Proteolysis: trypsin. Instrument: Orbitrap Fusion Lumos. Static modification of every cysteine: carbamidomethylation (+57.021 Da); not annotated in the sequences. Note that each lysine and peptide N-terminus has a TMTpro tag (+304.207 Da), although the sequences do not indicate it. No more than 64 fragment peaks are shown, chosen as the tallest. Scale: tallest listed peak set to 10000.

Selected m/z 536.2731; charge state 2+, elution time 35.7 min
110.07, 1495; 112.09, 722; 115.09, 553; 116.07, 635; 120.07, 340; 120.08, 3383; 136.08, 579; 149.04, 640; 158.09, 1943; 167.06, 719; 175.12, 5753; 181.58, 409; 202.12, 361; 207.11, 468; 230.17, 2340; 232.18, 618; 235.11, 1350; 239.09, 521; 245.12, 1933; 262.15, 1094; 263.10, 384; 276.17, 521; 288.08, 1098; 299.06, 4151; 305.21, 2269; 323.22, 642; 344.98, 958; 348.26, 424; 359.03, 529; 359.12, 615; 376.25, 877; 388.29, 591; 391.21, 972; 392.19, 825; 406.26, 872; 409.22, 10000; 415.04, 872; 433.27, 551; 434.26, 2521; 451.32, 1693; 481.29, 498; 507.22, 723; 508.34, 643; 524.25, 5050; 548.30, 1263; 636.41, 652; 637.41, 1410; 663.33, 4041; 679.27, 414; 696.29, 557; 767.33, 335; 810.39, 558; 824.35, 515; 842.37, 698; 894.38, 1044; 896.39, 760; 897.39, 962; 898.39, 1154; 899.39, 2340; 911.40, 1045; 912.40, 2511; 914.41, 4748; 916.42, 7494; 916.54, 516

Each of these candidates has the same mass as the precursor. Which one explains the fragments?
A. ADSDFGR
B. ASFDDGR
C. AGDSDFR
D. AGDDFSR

D fits best. Tally of matched b and y ions: 3 for A, 3 for B, 6 for C and 10 for D.

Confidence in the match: 99%
Annotation: 409.22 is y3+, 175.12 is y1+, 524.25 is y4+, 663.33 is b4+, 120.08 is imm F, 305.21 is tag ion, 158.09 is y1-NH3+, 245.12 is y2-NH3+, 235.11 is internal FS, 548.30 is b3+, 288.08 is internal GDD, 262.15 is y2+, 391.21 is y3-H2O+, 376.25 is b1+, 392.19 is y3-NH3+, 507.22 is y4-NH3+, 112.09 is imm R-NH3, 810.39 is b5+, 696.29 is y6+, 433.27 is b2+, 207.11 is internal FS-CO, 348.26 is a1+, 679.27 is y6-NH3+, 263.10 is internal DF